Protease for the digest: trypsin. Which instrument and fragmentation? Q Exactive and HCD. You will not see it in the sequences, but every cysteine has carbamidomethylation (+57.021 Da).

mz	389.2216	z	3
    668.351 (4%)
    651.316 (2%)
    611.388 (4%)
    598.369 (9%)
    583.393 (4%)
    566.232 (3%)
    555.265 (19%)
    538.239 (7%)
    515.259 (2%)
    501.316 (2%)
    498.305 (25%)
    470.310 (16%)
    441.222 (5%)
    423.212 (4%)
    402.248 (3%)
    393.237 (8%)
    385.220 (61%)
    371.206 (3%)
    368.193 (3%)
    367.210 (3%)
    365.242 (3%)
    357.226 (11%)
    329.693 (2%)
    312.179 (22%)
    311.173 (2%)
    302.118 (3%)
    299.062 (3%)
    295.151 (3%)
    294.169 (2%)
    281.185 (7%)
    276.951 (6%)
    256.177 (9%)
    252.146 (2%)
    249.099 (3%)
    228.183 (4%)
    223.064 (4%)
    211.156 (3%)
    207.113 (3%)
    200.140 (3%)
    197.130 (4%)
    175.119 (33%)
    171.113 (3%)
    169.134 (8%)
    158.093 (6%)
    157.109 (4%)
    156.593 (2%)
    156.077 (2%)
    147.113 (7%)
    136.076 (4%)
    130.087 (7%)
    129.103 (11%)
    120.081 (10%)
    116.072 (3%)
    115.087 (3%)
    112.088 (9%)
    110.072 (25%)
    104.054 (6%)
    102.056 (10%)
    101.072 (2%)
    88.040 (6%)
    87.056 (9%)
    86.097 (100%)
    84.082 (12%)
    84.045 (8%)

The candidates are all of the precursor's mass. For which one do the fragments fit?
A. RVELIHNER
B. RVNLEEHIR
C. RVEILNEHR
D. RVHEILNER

Result: C, RVEILNEHR.

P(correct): 99%
Ion assignments:
| m/z | ion |
|---|---|
| 86.097 | imm(L/I) |
| 385.220 | b3 |
| 175.119 | y1 |
| 498.305 | b4 |
| 110.072 | imm(H) |
| 312.179 | y2 |
| 555.265 | y4 |
| 470.310 | a4 |
| 357.226 | a3 |
| 102.056 | imm(E) |
| 87.056 | imm(N) |
| 112.088 | imm(R-NH3) |
| 256.177 | b2 |
| 84.045 | imm(E-H2O) |
| 538.239 | y4-NH3 |
| 158.093 | y1-NH3 |
| 441.222 | y3 |
| 668.351 | y5 |
| 611.388 | b5 |
| 228.183 | a2 |
| 583.393 | a5 |
| 157.109 | y1-H2O |
| 423.212 | y3-H2O |
| 368.193 | b3-NH3 |
| 295.151 | y2-NH3 |
| 367.210 | b3-H2O |
| 651.316 | y5-NH3 |
| 294.169 | y2-H2O |
| 156.593 | y2^2+ |